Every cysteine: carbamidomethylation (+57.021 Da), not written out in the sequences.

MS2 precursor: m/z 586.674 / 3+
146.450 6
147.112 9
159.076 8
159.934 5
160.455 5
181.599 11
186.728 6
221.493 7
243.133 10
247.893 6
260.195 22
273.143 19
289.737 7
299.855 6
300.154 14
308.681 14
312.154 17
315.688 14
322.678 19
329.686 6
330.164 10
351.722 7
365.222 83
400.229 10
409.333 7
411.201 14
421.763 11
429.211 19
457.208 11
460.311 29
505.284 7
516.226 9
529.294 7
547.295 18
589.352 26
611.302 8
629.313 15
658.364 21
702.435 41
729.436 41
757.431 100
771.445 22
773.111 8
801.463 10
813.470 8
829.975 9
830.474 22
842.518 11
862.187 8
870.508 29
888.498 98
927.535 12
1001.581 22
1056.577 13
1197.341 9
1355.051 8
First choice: VGSRFPLLGELQ(deam)SILK
Confidence: 0.99
Mods: deamidation on Q12 | Chemical formula: C81H136N20O23 | Calculated mass: 1757.0087 Da | Share of listed intensity explained: 59% | Bonds covered: 13 of 15 | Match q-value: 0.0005 | Precursor neutral mass: 1757.000 Da
Ion assignments:
146.450 6 unassigned
147.112 9 y1
159.076 8 unassigned
159.934 5 unassigned
160.455 5 unassigned
181.599 11 unassigned
186.728 6 unassigned
221.493 7 unassigned
243.133 10 internal EL
247.893 6 unassigned
260.195 22 y2
273.143 19 unassigned
289.737 7 unassigned
299.855 6 unassigned
300.154 14 internal LGE
308.681 14 unassigned
312.154 17 internal LQ(deam)S-H2O
315.688 14 unassigned
322.678 19 b6^2
329.686 6 unassigned
330.164 10 internal LQ(deam)S
351.722 7 y6^2
365.222 83 unassigned
400.229 10 b4
409.333 7 unassigned
411.201 14 unassigned
421.763 11 unassigned
429.211 19 unassigned
457.208 11 unassigned
460.311 29 y4
505.284 7 unassigned
516.226 9 unassigned
529.294 7 unassigned
547.295 18 b5
589.352 26 y5
611.302 8 unassigned
629.313 15 unassigned
658.364 21 unassigned
702.435 41 y6
729.436 41 a7
757.431 100 b7
771.445 22 unassigned
773.111 8 unassigned
801.463 10 y14^2
813.470 8 y7-H2O
829.975 9 y15^2
830.474 22 unassigned
842.518 11 a8
862.187 8 unassigned
870.508 29 b8
888.498 98 y8
927.535 12 b9
1001.581 22 y9
1056.577 13 b10
1197.341 9 unassigned
1355.051 8 unassigned

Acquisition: Enzyme: trypsin. The instrument was Orbitrap Fusion Lumos, and the fragmentation method was HCD.